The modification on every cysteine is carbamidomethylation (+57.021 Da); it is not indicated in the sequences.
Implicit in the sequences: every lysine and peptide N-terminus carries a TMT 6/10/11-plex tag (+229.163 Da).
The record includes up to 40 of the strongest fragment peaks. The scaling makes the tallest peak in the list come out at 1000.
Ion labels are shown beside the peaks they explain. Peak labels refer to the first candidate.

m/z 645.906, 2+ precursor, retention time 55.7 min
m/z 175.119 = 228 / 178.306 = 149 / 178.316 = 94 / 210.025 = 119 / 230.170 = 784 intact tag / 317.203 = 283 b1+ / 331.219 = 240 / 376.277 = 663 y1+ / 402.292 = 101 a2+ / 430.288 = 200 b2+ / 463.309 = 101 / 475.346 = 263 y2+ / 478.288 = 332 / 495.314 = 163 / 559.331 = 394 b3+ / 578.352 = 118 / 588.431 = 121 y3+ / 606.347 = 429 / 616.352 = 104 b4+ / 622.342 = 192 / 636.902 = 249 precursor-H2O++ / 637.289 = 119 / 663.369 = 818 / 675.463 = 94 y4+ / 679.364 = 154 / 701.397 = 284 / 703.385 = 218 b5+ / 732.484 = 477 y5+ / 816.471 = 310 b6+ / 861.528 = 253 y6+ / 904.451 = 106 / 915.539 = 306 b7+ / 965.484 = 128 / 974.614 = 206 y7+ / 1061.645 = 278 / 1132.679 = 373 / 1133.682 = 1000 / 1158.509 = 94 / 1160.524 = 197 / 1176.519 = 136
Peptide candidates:
#1 SLEGSLVK (0.99)
Formula: C52[13C]8H105N11[15N]2O17
Monoisotopic mass: 1289.7960 Da
Explained intensity: 46%
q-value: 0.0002

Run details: The biological material was derived from Arabidopsis thaliana. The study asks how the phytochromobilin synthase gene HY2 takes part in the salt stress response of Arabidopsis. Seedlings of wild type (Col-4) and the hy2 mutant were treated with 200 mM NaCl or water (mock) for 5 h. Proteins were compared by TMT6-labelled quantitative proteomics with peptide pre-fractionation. Sample details: strain: Col-4; material: seedlings; genotype: wild type; medium: half-strength Murashige and Skoog, 1% sucrose, agar; fraction: 5. The digestion used trypsin. Instrument and fragmentation method: Orbitrap Fusion Lumos, HCD.